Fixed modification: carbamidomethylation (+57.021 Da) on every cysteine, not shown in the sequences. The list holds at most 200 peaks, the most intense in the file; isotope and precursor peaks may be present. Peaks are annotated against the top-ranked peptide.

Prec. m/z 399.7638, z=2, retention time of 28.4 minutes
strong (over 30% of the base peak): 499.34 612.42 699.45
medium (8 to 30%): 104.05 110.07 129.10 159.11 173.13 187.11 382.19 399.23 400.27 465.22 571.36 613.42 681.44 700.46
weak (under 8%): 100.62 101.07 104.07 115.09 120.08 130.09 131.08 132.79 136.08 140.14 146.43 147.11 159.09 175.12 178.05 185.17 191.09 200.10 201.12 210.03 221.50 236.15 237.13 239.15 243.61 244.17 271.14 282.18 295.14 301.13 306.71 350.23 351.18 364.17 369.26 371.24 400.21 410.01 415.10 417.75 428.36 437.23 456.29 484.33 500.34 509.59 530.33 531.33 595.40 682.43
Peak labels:
129.10: y1-H2O
130.09: y1-NH3
147.11: y1
159.11: a2
173.13: internal SL-CO
187.11: b2
201.12: internal SL
244.17: y2
282.18: b3-H2O
306.71: y5²⁺
350.23: y6²⁺
369.26: internal LVR
456.29: internal SLVR
499.34: y4
500.34: y4 13C
595.40: y5-NH3
612.42: y5
613.42: y5 13C
681.44: y6-H2O
682.43: y6-NH3
699.45: y6
700.46: y6 13C
Ranked matches: {"VSLVRPK": "95%"}
Monoisotopic mass: 797.5123 Da
Matched intensity: 63%
Observed mass: 797.513 Da

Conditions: Enzyme: trypsin. The instrument in this experiment was Q Exactive; ions were fragmented by HCD.